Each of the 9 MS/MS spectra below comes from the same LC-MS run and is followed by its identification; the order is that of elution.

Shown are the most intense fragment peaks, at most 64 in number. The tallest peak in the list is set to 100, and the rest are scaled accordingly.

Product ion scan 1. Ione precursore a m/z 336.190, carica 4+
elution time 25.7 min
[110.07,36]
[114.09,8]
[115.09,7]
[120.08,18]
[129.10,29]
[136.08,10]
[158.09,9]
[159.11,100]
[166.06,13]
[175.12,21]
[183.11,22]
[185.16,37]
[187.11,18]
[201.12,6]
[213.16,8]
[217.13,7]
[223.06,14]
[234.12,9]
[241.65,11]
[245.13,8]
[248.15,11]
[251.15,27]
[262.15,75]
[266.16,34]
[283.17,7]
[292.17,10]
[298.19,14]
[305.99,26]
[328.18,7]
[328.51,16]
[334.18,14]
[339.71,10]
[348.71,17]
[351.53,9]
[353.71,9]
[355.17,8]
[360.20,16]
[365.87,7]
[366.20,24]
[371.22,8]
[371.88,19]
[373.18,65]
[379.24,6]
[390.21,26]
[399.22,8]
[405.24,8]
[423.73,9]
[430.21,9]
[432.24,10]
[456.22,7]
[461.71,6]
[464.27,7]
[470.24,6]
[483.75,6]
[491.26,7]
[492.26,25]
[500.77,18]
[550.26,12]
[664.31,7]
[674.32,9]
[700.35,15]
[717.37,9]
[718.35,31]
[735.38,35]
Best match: (ac)-SVIHKPFTQSR [90%]
Ion assignments: 110.07 -> H immonium, 120.08 -> F immonium, 158.09 -> y1-NH3, 175.12 -> y1, 185.16 -> internal-VI-CO, 201.12 -> a2, 213.16 -> internal-VI, 245.13 -> y2-NH3, 251.15 -> internal-IH, 262.15 -> y2, 266.16 -> internal-HK, 334.18 -> y8+++, 371.88 -> y9+++, 373.18 -> y3-NH3, 379.24 -> internal-IHK, 390.21 -> y3, 423.73 -> y7-NH3++, 432.24 -> y7++, 491.26 -> y4, 492.26 -> y8-NH3++, 500.77 -> y8++, 717.37 -> y6-H2O, 718.35 -> y6-NH3, 735.38 -> y6

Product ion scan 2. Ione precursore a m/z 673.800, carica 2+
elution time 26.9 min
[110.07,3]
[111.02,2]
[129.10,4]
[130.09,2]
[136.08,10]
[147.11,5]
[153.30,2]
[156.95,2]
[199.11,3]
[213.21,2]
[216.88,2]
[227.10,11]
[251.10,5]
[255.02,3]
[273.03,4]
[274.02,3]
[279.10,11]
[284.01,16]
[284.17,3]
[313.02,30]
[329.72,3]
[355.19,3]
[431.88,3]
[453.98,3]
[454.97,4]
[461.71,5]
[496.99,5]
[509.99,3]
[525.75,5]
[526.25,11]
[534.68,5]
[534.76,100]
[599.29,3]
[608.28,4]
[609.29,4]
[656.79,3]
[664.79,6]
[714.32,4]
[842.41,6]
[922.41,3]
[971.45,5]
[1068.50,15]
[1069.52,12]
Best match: YDPEKDEWHK [90%]
Ion assignments: 110.07 -> H immonium, 129.10 -> y1-H2O, 130.09 -> y1-NH3, 136.08 -> Y immonium, 147.11 -> y1, 199.11 -> internal-PE-CO, 227.10 -> internal-PE, 251.10 -> a2, 279.10 -> b2, 284.17 -> y2, 525.75 -> y8-H2O++, 526.25 -> y8-NH3++, 534.76 -> y8++, 599.29 -> y4, 664.79 -> p-H2O++, 714.32 -> y5, 842.41 -> y6, 971.45 -> y7, 1068.50 -> y8

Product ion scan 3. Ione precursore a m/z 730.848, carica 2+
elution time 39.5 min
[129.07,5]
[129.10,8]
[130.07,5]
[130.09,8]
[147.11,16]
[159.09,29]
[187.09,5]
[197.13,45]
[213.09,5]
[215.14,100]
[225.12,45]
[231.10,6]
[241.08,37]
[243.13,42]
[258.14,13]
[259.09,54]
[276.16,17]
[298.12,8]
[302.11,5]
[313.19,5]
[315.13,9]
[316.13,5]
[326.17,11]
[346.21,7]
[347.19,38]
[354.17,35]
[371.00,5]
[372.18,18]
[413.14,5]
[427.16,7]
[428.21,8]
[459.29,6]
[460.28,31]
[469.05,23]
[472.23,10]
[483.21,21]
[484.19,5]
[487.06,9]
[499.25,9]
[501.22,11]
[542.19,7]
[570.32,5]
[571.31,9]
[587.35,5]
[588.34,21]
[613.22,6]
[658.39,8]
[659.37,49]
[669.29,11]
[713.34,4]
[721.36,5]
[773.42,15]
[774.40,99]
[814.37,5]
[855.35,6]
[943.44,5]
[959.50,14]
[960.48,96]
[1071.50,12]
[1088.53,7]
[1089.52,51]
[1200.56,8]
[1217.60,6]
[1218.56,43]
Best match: ELEEWDAQLAQ(deam)K [99%]
Ion assignments: 129.10 -> y1-H2O, 130.09 -> y1-NH3, 147.11 -> y1, 159.09 -> W immonium, 215.14 -> a2, 225.12 -> b2-H2O, 231.10 -> internal-EE-CO, 241.08 -> internal-EE-H2O, 243.13 -> b2, 258.14 -> y2-H2O, 259.09 -> internal-EE, 276.16 -> y2, 298.12 -> internal-EW-H2O, 302.11 -> internal-WD, 313.19 -> internal-AQL, 315.13 -> internal-DAQ, 316.13 -> internal-EW, 347.19 -> y3, 354.17 -> b3-H2O, 372.18 -> b3, 428.21 -> internal-DAQL, 460.28 -> y4, 472.23 -> y8-NH3++, 483.21 -> b4-H2O, 501.22 -> b4, 571.31 -> y5-NH3, 588.34 -> y5, 659.37 -> y6, 669.29 -> b5-H2O, 774.40 -> y7, 855.35 -> b7-H2O, 960.48 -> y8, 1071.50 -> y9-H2O, 1089.52 -> y9, 1200.56 -> y10-H2O, 1218.56 -> y10

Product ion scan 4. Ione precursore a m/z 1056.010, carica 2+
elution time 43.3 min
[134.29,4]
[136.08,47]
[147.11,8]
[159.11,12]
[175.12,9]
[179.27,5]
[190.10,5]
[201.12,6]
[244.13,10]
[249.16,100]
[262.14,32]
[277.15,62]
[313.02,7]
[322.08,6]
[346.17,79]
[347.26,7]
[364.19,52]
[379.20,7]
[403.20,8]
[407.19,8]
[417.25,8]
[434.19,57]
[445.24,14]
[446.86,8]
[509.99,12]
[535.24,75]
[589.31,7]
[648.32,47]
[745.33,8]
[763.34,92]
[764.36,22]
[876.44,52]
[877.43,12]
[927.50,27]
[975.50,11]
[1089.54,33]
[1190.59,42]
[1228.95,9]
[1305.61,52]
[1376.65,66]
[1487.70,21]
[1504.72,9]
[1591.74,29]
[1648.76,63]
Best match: YISVGSQADTNVIDLTGDDK [99%]
Ion assignments: 136.08 -> Y immonium, 147.11 -> y1, 201.12 -> internal-IS, 244.13 -> y2-H2O, 249.16 -> a2, 262.14 -> y2, 277.15 -> b2, 346.17 -> b3-H2O, 364.19 -> b3, 434.19 -> y4, 445.24 -> b4-H2O, 535.24 -> y5, 589.31 -> b6-H2O, 648.32 -> y6, 745.33 -> y7-H2O, 763.34 -> y7, 876.44 -> y8, 975.50 -> y9, 1089.54 -> y10, 1190.59 -> y11, 1305.61 -> y12, 1376.65 -> y13, 1487.70 -> y14-NH3, 1504.72 -> y14, 1591.74 -> y15, 1648.76 -> y16

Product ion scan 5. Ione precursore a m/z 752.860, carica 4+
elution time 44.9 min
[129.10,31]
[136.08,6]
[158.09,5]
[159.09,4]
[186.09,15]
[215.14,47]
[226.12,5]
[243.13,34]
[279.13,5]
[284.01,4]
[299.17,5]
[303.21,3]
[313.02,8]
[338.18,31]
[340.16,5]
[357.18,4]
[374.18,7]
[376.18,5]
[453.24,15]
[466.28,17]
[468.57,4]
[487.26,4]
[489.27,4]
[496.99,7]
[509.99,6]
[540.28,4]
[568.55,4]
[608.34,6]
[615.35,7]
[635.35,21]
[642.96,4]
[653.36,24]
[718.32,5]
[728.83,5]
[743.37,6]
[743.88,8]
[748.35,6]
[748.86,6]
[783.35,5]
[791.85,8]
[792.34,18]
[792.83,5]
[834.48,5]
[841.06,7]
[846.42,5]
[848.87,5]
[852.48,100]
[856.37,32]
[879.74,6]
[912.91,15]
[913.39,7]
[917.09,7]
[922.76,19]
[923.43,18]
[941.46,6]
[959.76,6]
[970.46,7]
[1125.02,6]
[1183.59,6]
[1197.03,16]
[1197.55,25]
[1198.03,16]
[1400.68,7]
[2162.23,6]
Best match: LEMIKPEEVNLEEYEEWHQDYRK picked at isotope +1 [90%]
Ion assignments: 129.10 -> y1-H2O, 136.08 -> Y immonium, 159.09 -> W immonium, 215.14 -> a2, 243.13 -> b2, 299.17 -> b5-H2O++, 303.21 -> y2, 357.18 -> internal-NLE, 374.18 -> b3, 466.28 -> y3, 487.26 -> b4, 615.35 -> b5, 718.32 -> y10-H2O++, 748.35 -> p-NH3++++, 791.85 -> y11++, 841.06 -> y19+++, 846.42 -> y6, 856.37 -> y12++, 912.91 -> y13++, 1183.59 -> b10, 1197.03 -> y18++

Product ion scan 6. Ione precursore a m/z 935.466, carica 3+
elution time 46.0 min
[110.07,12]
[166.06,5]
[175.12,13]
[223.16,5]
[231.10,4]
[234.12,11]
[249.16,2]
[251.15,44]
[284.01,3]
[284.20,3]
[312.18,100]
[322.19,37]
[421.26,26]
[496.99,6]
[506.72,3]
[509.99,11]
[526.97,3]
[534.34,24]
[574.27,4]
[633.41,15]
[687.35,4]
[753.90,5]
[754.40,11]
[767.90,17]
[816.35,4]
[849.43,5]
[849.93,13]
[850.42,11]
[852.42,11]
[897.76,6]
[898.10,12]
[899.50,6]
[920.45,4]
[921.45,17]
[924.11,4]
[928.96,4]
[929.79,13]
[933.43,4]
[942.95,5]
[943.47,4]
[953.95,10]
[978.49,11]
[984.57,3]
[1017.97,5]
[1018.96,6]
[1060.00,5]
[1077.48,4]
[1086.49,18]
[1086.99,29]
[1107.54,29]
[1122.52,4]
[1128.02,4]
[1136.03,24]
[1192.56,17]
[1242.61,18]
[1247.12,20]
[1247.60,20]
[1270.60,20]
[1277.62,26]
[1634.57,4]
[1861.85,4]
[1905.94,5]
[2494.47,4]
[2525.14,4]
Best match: LHAVLVHEGQANAGHYWAYIFDHR [99%]
Ion assignments: 110.07 -> H immonium, 175.12 -> y1, 223.16 -> a2, 251.15 -> b2, 284.20 -> internal-AVL, 312.18 -> y2, 322.19 -> b3, 421.26 -> b4, 534.34 -> b5, 574.27 -> y4, 633.41 -> b6, 687.35 -> y5, 767.90 -> b15++, 849.43 -> b16++, 850.42 -> y6, 897.76 -> y23+++, 898.10 -> y23+++ isotope, 899.50 -> b8, 921.45 -> y7, 929.79 -> p-NH3+++, 1017.97 -> y17++, 1077.48 -> y18-H2O++, 1086.49 -> y18++, 1086.99 -> y18++ isotope, 1107.54 -> y8, 1136.03 -> y19++, 1192.56 -> y20++, 1247.12 -> b22++, 1270.60 -> y9, 1277.62 -> y22++

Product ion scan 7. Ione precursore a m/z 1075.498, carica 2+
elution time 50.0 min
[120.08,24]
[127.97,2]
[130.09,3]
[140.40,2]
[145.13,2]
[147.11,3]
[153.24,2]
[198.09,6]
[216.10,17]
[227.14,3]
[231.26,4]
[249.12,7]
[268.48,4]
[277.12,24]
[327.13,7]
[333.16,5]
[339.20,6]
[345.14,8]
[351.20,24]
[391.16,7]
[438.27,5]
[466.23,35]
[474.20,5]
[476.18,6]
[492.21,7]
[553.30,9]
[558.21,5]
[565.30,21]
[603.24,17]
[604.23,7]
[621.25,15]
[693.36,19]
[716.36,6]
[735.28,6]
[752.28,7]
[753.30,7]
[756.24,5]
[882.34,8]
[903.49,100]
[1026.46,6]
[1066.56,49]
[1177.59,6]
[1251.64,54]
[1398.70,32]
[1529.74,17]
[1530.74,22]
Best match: FENTEMFGQYPLQVN(deam)GFK [99%]
Ion assignments: 120.08 -> F immonium, 130.09 -> y1-NH3, 147.11 -> y1, 198.09 -> internal-NT-H2O, 216.10 -> internal-NT, 249.12 -> a2, 277.12 -> b2, 327.13 -> internal-ENT-H2O, 333.16 -> internal-FGQ, 339.20 -> internal-PLQ, 345.14 -> internal-ENT, 351.20 -> y3, 391.16 -> b3, 438.27 -> internal-PLQV, 466.23 -> y4, 474.20 -> b4-H2O, 476.18 -> internal-NTEM, 492.21 -> b4, 553.30 -> internal-PLQVN(deam), 565.30 -> y5, 603.24 -> b5-H2O, 604.23 -> b5-NH3, 621.25 -> b5, 693.36 -> y6, 752.28 -> b6, 882.34 -> b7-NH3, 903.49 -> y8, 1066.56 -> y9, 1177.59 -> y10-NH3, 1251.64 -> y11, 1398.70 -> y12, 1529.74 -> y13, 1530.74 -> y13 isotope

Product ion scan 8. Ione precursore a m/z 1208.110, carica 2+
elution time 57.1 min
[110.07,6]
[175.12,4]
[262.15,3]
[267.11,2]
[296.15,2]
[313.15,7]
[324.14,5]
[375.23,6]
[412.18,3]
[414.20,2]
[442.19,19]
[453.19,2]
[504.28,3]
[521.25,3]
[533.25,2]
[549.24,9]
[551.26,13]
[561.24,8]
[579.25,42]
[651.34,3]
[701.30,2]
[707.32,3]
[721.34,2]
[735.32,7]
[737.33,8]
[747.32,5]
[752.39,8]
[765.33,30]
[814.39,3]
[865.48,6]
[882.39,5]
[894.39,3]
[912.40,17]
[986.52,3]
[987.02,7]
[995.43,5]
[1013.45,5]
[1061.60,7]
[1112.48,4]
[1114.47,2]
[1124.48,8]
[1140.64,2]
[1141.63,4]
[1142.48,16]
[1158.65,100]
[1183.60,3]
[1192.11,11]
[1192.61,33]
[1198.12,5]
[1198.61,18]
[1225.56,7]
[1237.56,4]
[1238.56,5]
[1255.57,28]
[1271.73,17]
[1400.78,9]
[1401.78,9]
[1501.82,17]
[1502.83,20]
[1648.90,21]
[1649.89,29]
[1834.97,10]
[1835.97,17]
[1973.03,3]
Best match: (ac)-SGQEHWFTELPPVLTFELSR [90%]
Ion assignments: 110.07 -> H immonium, 175.12 -> y1, 262.15 -> y2, 375.23 -> y3, 504.28 -> y4, 651.34 -> y5, 752.39 -> y6, 865.48 -> y7, 986.52 -> y16++, 987.02 -> y16++ isotope, 1061.60 -> y9, 1140.64 -> y10-H2O, 1158.65 -> y10, 1271.73 -> y11, 1400.78 -> y12, 1401.78 -> y12 isotope, 1501.82 -> y13, 1502.83 -> y13 isotope, 1648.90 -> y14, 1649.89 -> y14 isotope, 1834.97 -> y15, 1835.97 -> y15 isotope

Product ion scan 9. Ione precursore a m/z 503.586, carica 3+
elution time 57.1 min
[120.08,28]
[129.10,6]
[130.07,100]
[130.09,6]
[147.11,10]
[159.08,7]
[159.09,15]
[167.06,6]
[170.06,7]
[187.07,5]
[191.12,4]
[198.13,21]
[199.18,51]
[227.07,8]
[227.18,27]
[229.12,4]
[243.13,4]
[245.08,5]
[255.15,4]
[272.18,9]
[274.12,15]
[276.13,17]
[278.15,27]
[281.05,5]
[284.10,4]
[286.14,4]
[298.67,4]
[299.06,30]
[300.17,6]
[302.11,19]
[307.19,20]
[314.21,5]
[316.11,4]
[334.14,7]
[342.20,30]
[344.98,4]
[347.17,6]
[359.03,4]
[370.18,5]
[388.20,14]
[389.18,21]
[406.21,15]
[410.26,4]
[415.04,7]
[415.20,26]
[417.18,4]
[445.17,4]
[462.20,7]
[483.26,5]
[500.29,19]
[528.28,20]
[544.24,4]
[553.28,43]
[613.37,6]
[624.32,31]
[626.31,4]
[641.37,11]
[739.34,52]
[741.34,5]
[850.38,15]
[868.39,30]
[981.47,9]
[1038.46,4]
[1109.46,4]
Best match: LLDWLEDAFQMK [99%]
Ion assignments: 120.08 -> F immonium, 129.10 -> y1-H2O, 130.09 -> y1-NH3, 147.11 -> y1, 159.08 -> internal-DA-CO, 159.09 -> W immonium, 187.07 -> internal-DA, 199.18 -> a2, 227.07 -> internal-ED-H2O, 227.18 -> b2, 229.12 -> internal-LD, 243.13 -> internal-LE, 245.08 -> internal-ED, 272.18 -> internal-WL-CO, 274.12 -> internal-DW-CO, 276.13 -> internal-FQ, 278.15 -> y2, 300.17 -> internal-WL, 302.11 -> internal-DW, 314.21 -> a3, 316.11 -> internal-EDA, 334.14 -> internal-DAF, 342.20 -> b3, 347.17 -> internal-AFQ, 370.18 -> y6++, 388.20 -> y3-H2O, 389.18 -> y3-NH3, 406.21 -> y3, 415.20 -> internal-LDW, 462.20 -> internal-DAFQ, 500.29 -> a4, 528.28 -> b4, 544.24 -> internal-DWLE, 553.28 -> y4, 613.37 -> a5, 624.32 -> y5, 641.37 -> b5, 739.34 -> y6, 850.38 -> y7-H2O, 868.39 -> y7, 981.47 -> y8

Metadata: Sample: Homo sapiens. The protein sample was treated with trypsin for digestion. Dissociation method: HCD.